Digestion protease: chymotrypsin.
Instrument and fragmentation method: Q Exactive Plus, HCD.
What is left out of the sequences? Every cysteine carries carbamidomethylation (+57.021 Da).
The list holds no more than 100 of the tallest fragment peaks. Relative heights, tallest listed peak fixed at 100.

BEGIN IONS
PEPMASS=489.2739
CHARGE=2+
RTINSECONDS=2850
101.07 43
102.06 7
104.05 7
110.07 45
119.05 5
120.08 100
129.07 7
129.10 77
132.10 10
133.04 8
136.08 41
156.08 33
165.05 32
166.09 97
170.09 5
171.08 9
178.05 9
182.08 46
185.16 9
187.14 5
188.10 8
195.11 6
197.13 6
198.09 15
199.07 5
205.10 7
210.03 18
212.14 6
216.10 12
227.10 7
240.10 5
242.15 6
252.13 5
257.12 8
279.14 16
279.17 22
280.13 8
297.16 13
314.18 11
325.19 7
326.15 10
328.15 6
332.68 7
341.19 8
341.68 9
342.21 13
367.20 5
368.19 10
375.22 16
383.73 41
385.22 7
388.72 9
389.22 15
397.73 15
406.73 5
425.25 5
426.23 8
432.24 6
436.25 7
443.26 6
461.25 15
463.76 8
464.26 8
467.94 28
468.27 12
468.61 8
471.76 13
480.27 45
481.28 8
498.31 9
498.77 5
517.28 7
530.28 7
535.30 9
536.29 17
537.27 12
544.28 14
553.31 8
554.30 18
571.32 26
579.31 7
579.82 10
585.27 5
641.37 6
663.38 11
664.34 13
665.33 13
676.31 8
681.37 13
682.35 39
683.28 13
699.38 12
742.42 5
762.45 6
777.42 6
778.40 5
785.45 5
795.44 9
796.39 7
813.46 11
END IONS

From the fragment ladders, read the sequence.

Precursor record: m/z 489.2739 | charge 2+ | neutral mass 976.533 Da.

y ions: C-terminus first, starting mass water plus a proton (19.018):
y1 166.09: +147.07 = F
y2 279.17: +113.08 = L/I
y4 535.30: +256.13 = possibly Q + Q
y5 663.38: +128.08 = K
y6 762.45: +99.07 = V
Taking the last y ion from MH+ leaves 215.09 = maybe N + T, or Q + S; order not shown

b series read N-terminus first; origin at a proton (1.007):
b2 216.10: +215.09 = maybe N + T, or Q + S; order not shown
b4 443.26: +227.16 = maybe K + V; order not shown
b5 571.32: +128.06 = Q
b6 699.38: +128.06 = Q
Subtracting water and the last b ion from MH+: 260.15 = maybe F + L/I; order not shown

These steps get as far as {215.09}VKQQLF, leaving the gaps open. Read L as L or I.

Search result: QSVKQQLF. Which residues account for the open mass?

215.09: QS, 215.091 by calculation
Its calculated mass is 976.534 Da, and the precursor gives 976.533.

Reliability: 99%
What each peak is: 120.08 is imm. F, 166.09 is y1, 480.27 is parent-18^2+, 101.07 is a1, 682.35 is b6-17, 571.32 is b5, 279.17 is y2, 554.30 is b5-17, 389.22 is y3-18, 198.09 is b2-18, 397.73 is b7-18^2+, 297.16 is b3-18, 681.37 is b6-18, 699.38 is b6, 216.10 is b2, 663.38 is y5, 535.30 is y4, 341.68 is b6-17^2+, 795.44 is b7-17, 426.23 is b4-17, 553.31 is b5-18, 341.19 is b6-18^2+, 188.10 is a2, 385.22 is internal-KQQ, 443.26 is b4, 762.45 is y6, 199.07 is b2-17, 425.25 is y7^2+, 406.73 is b7^2+